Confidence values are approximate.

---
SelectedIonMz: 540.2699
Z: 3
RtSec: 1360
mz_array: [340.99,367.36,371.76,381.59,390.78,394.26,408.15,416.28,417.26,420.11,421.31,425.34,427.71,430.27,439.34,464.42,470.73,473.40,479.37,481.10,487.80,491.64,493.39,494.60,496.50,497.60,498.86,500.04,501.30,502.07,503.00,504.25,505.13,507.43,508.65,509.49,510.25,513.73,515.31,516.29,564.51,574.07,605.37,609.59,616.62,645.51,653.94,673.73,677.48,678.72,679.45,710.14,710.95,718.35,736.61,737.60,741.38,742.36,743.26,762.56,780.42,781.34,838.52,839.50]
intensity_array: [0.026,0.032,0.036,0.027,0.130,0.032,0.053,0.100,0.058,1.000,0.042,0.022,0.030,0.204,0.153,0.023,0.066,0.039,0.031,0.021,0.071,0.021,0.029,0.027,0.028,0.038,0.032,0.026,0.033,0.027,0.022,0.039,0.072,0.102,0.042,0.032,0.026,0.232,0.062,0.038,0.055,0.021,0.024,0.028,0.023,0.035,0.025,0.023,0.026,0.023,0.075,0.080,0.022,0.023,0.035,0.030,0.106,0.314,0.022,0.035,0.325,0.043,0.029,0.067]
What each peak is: 416.28 [y4+], 473.40 [y5+], 742.36 [y8+], 839.50 [y9+], 420.11 [y9++], 507.43 [b5+], 564.51 [b6+], 679.45 [b7+], 780.42 [b8+], 390.78 [b8++], 439.34 [b9++], 430.27 [b9-H2O++], 743.26 [y8+ isotope], 781.34 [b8+ isotope]
Ranked matches: {"GRVPPGDTPPGN(+0.98)GSGPR": 0.95}
PTMs: deamidation on N12
Share of listed intensity explained: 57%
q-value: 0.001
Residues whose order the peaks leave open: G1-P5, P10-N12, S14-R17

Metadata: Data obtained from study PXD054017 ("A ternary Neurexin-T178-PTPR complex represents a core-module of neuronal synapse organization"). The study's record names Mus musculus and Rattus norvegicus. Conditions of this sample: material: brain membrane fraction; treatment: affinity purification with anti-RTN4R; method: Orbitrap Elite, CID top10. Enzymatic digestion was performed using trypsin. Low-resolution MS/MS; allow 0.5 m/z on fragment masses.